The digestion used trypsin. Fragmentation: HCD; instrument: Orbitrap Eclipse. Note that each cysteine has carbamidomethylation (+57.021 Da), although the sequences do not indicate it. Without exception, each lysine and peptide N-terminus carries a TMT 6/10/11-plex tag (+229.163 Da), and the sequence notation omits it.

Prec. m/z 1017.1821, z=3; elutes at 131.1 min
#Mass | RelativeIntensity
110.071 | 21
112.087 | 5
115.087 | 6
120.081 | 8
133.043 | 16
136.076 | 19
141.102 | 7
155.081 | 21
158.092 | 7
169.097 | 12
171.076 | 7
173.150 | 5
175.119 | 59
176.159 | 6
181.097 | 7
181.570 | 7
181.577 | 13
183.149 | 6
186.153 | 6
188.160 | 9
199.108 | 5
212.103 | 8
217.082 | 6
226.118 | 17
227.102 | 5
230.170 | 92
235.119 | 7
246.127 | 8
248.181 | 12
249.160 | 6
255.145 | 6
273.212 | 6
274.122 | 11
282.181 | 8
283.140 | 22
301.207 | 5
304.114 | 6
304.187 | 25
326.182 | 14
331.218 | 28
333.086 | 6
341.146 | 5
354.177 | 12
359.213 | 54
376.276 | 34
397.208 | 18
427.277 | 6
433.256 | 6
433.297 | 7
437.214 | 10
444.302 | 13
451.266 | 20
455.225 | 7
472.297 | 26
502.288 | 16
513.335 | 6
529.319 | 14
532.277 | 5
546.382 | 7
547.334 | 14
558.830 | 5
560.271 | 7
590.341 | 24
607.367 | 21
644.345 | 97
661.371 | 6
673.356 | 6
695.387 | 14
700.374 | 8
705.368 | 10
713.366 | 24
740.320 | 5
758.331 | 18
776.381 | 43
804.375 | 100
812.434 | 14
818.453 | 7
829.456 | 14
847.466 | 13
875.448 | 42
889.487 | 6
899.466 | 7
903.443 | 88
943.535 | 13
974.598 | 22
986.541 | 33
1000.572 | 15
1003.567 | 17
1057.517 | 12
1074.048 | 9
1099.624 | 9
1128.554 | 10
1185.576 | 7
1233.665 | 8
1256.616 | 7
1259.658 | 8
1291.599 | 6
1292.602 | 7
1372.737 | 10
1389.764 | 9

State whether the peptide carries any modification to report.
None.

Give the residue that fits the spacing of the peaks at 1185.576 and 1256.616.
The step is 71.040; alanine (A) has residue mass 71.037 and matches it.

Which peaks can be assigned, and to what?
112.087 Imm-R-NH3
133.043 Imm-C(cam)
136.076 Imm-Y
141.102 internal PA-CO
155.081 internal PG
158.092 y1-NH3
169.097 internal PA
175.119 y1
217.082 internal TD
226.118 internal PGA
230.170 tag ion
246.127 internal LC-CO
274.122 internal LC
282.181 internal LPA
283.140 internal PGAG
304.114 internal STD
304.187 y4(2+)
331.218 y2
333.086 internal GDC
354.177 internal PGAGA
359.213 b1
397.208 internal PALD
427.277 y3-NH3
433.256 internal YLR
444.302 y3
455.225 internal PGAGAT
472.297 b2
502.288 y8(2+)
529.319 b3
558.830 y9(2+)
560.271 internal PALDY
590.341 y4-NH3
607.367 y4
644.345 b4
673.356 internal PALDYL
695.387 y11(2+)
705.368 y5-NH3
776.381 a5
804.375 b5
818.453 y6-NH3
875.448 a6
889.487 y7-NH3
903.443 b6
986.541 y8-NH3
1003.567 y8
1057.517 b8
1074.048 y20(2+)
1099.624 y9-NH3
1128.554 b9
1185.576 b10
1256.616 b11
1259.658 y10-NH3
1372.737 y11-NH3
1389.764 y11

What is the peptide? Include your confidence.
EIGDCVPGAGATSTDLCLPALDYLRR
P(correct): 99%